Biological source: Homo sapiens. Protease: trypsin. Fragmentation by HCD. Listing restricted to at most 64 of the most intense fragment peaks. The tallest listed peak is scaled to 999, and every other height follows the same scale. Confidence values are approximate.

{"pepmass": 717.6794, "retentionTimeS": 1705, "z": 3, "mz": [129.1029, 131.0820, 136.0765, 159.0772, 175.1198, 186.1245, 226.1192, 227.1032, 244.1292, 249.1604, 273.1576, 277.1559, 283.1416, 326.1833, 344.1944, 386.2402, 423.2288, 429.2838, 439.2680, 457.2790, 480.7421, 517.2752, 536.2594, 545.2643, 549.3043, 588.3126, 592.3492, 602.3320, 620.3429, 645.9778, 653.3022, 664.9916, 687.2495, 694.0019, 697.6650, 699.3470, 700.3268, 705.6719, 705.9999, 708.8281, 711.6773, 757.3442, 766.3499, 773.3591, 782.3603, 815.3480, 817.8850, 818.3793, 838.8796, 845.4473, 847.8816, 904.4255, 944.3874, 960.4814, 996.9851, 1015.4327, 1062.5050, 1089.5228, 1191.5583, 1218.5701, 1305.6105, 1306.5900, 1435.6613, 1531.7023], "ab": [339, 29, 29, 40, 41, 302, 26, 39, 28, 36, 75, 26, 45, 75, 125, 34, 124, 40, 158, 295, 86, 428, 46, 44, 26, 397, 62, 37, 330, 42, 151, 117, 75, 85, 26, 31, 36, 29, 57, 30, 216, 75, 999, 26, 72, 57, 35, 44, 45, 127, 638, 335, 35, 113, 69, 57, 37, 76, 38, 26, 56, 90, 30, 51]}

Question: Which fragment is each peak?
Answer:
y1 175.1198
y5 517.2752
y6 588.3126
y8 845.4473
y8 2+ 423.2288
y9 960.4814
y9 2+ 480.7421
y10 1089.5228
y10 2+ 545.2643
y11 1218.5701
y12 2+ 653.3022
y14 1531.7023
y14 2+ 766.3499
y15 2+ 847.8816
y16 2+ 904.4255
y18 2+ 996.9851
y18 3+ 664.9916
y19 3+ 694.0019
b2 159.0772
b4 344.1944
b5 457.2790
b6 620.3429
b11 1191.5583
b12 1306.5900
b14 2+ 782.3603
b15 2+ 817.8850
y7-H2O 699.3470
y7-NH3 700.3268
y10-H2O 2+ 536.2594
y14-H2O 2+ 757.3442
y15-H2O 2+ 838.8796
b4-H2O 326.1833
b5-H2O 439.2680
b6-H2O 602.3320
b14-H2O 2+ 773.3591
a2 131.0820
a5 429.2838
a6 592.3492
p-H2O 3+ 711.6773
int GK 186.1245
int PE 227.1032
int DK 244.1292
int LY-CO 249.1604
int SGK 273.1576
int LY 277.1559
int SGKL 386.2402
int PESEED 687.2495
imm. Y 136.0765
b15 2+ isotope 818.3793

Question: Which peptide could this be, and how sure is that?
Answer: ASGKLYPESEEDKEAPTGSR
Chance of being right: 99%